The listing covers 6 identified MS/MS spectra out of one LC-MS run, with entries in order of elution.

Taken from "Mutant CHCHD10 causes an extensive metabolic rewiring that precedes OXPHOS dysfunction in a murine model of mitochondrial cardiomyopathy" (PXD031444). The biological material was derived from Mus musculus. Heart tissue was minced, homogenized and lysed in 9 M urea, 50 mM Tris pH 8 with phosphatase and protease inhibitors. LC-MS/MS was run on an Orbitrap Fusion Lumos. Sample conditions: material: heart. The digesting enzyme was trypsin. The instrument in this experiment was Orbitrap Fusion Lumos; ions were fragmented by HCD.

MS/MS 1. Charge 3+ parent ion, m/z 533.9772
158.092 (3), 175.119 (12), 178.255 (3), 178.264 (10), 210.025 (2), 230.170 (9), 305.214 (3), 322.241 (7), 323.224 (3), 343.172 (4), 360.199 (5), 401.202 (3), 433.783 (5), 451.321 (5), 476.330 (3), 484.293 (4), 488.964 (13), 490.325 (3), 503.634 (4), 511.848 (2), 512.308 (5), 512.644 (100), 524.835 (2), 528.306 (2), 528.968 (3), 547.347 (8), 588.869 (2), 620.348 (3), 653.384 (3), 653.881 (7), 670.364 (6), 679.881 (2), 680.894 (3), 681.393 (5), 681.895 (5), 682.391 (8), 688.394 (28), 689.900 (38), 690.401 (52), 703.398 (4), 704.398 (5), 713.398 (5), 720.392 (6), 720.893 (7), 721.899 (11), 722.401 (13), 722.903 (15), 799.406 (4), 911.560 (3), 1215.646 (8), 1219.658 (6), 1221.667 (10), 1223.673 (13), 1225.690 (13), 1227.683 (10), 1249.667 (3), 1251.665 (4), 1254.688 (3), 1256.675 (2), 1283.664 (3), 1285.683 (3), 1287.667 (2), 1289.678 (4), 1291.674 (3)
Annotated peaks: y1 +R 175.119 | y3 +GQ 360.199 | b2^2+ +[+304.2071]-K[+304.2071]E 433.783 | b3^2+ +L 490.325 | b4^2+ +N 547.347 | b7^2+ +M[+15.9949]GQ 713.398 | y1-NH3 158.092 | y3-NH3 343.172 | y6-CH4SO 670.364 | y7-CH4SO 799.406 | b7-H2O^2+ 704.398 | precursor-CH4SO^3+ 512.644 | tag ion 305.214
Best candidate: [+304.2071]-K[+304.2071]ELNM[+15.9949]GQR
Assignment confidence: good, 90%
Share of listed intensity explained: 30%
Cleavages seen: 5 of 7
Residues the ladder does not order: K1-E2, G6-Q7

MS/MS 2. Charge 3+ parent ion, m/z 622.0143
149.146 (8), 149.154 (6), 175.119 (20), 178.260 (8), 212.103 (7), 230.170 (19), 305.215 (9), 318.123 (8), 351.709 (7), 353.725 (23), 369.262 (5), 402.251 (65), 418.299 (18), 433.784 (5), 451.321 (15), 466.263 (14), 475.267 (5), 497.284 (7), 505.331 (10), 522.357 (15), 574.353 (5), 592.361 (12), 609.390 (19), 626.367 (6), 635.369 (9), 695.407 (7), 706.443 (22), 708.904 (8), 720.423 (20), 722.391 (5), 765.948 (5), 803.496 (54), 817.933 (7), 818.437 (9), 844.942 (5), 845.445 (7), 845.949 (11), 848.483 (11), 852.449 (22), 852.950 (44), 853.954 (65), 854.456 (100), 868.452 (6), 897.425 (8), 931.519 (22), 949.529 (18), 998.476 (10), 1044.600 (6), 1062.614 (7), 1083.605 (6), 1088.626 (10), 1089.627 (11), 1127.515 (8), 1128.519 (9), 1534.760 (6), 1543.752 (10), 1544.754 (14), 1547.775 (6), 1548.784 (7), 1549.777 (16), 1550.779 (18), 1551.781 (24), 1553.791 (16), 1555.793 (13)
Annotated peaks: y1 +R 175.119 | y8 897.425 | y9 +T 998.476 | y10 +E 1127.515 | b1^2+ +[+304.2071]-K[+304.2071] 369.262 | b2^2+ +E 433.784 | b7^2+ 635.369 | b8^2+ +F 708.904 | y2-NH3 318.123 | b7-H2O^2+ 626.367 | tag ion 305.215 | y10 isotope 1128.519
Best candidate: [+304.2071]-K[+304.2071]ETGASSFLC[+57.0215]R
Assignment confidence: good, 90%
Share of listed intensity explained: 11%
Cleavages seen: 6 of 10
Residues the ladder does not order: G4-S7, L9-C10

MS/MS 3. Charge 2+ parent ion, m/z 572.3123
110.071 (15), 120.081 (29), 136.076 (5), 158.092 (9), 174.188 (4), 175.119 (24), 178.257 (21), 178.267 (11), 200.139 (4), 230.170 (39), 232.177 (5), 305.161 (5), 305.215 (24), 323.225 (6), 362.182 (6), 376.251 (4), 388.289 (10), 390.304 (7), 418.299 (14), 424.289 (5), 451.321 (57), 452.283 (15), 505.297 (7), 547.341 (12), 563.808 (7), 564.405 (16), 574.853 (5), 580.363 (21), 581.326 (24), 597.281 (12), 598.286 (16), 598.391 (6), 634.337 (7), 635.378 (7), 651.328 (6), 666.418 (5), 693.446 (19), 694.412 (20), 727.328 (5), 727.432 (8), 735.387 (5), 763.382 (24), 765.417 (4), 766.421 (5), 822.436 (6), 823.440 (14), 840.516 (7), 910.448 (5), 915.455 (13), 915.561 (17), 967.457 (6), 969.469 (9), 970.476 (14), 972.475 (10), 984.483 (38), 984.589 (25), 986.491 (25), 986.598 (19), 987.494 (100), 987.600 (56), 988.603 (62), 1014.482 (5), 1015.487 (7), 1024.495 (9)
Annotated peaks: y1 +R 175.119 | y5 597.281 | b1 +[+304.2071]-L 418.299 | b2 +E 547.341 | b4 +SM 765.417 | b5 +G 822.436 | y1-NH3 158.092 | y2-NH3 305.161 | y3-NH3 362.182 | a1 390.304 | immonium F 120.081 | tag ion 305.215
Best candidate: [+304.2071]-LESMGFR
Assignment confidence: good, 90%
Share of listed intensity explained: 15%
Cleavages seen: 5 of 6
Residues the ladder does not order: S3-M4

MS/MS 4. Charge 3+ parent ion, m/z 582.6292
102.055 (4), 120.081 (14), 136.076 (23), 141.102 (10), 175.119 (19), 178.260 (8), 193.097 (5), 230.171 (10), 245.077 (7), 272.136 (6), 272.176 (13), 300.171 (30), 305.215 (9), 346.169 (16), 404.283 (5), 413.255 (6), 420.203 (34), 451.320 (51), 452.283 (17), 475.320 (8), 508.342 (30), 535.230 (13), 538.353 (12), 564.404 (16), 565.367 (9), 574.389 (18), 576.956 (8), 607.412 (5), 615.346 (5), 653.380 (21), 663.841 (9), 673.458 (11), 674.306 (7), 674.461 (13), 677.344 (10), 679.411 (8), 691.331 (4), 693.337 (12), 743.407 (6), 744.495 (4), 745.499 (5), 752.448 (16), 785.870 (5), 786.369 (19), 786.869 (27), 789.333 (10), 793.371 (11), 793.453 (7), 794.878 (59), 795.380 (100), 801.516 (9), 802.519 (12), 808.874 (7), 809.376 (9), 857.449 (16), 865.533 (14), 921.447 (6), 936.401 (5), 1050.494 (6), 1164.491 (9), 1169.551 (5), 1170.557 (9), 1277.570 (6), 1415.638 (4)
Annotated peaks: y1 +R 175.119 | y3 +MN 420.203 | y4 +D 535.230 | y5 +R 691.331 | y5^2+ 346.169 | b1 +[+304.2071]-F 452.283 | b2 +L 565.367 | b3 +N 679.411 | b4 +N 793.453 | b8^2+ 663.841 | y2-NH3 272.136 | y5-NH3 674.306 | y6-NH3 789.333 | y7-NH3 936.401 | y9-NH3 1164.491 | y10-NH3 1277.570 | precursor-NH3^3+ 576.956 | immonium F 120.081 | tag ion 305.215
Best candidate: [+304.2071]-FLNNFDRDMNR
Assignment confidence: firm, 99%
Share of listed intensity explained: 23%
Cleavages seen: 8 of 10
Residues the ladder does not order: F5-D6, M9-N10

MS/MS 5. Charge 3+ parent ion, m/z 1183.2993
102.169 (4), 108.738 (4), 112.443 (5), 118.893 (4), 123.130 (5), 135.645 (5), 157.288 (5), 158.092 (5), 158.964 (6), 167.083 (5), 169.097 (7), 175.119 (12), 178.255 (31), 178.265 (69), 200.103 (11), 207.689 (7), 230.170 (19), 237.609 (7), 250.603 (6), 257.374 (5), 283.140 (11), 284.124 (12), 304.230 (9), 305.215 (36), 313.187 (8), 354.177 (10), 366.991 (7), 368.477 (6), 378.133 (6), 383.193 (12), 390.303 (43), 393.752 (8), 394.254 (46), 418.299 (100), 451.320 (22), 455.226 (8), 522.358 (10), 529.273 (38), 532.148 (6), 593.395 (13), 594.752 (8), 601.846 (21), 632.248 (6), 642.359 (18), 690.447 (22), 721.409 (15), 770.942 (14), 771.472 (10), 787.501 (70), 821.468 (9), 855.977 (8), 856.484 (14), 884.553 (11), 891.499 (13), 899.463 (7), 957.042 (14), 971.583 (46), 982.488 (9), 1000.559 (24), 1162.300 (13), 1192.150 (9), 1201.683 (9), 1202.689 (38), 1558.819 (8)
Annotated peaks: y1 +R 175.119 | y4 +PQE 529.273 | y5 +L 642.359 | y7 +QE 899.463 | b1 +[+304.2071]-L 418.299 | b5 771.472 | b6 +L 884.553 | b22^2+ 1558.819 | y1-NH3 158.092 | a1 390.303 | PAN internal 283.140 | PANA internal 354.177 | tag ion 305.215
Best candidate: [+304.2071]-LPANALLGEENK[+304.2071]GFYYLM[+15.9949]QELPQER
Assignment confidence: good, 90%
Share of listed intensity explained: 29%
Cleavages seen: 8 of 24
Residues the ladder does not order: P2-A5, L7-M18, Q19-E20, Q23-E24

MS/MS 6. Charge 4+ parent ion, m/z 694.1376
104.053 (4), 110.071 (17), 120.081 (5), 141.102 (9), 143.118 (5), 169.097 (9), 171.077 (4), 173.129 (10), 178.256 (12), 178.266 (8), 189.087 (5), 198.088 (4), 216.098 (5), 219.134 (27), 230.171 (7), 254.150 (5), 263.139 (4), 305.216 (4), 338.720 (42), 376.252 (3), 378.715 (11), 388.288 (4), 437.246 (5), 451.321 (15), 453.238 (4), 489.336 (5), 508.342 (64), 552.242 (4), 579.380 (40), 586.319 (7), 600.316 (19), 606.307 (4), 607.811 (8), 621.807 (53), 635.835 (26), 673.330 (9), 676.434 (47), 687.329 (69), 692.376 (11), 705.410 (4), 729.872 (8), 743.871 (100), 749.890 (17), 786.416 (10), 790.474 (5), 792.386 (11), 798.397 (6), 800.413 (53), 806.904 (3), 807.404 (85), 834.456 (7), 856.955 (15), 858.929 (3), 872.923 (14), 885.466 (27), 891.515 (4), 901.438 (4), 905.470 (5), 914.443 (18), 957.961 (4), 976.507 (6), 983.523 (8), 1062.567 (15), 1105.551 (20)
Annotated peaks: y1 +K[+304.2071] 451.321 | y2 +G 508.342 | y3 +A 579.380 | y4 +P 676.434 | y4^2+ 338.720 | y5 +N 790.474 | y6 +T 891.515 | b3 +[+304.2071]-DEG 606.307 | b4 +W 792.386 | b5 +L 905.470 | b6 +A 976.507 | b7 +E 1105.551 | b8^2+ +H 621.807 | b9^2+ +M 687.329 | b10^2+ +L 743.871 | b11^2+ +I 800.413 | b12^2+ +L 856.955 | b13^2+ +G 885.466 | b15-H2O^2+ 983.523 | PA-CO internal 141.102 | PA internal 169.097 | TN-H2O internal 198.088 | TN internal 216.098 | immonium M 104.053 | immonium H 110.071 | tag ion 305.216
Best candidate: [+304.2071]-DEGWLAEHMLILGITNPAGK[+304.2071]
Assignment confidence: firm, 99%
Share of listed intensity explained: 61%
Cleavages seen: 17 of 19
Residues the ladder does not order: D1-G3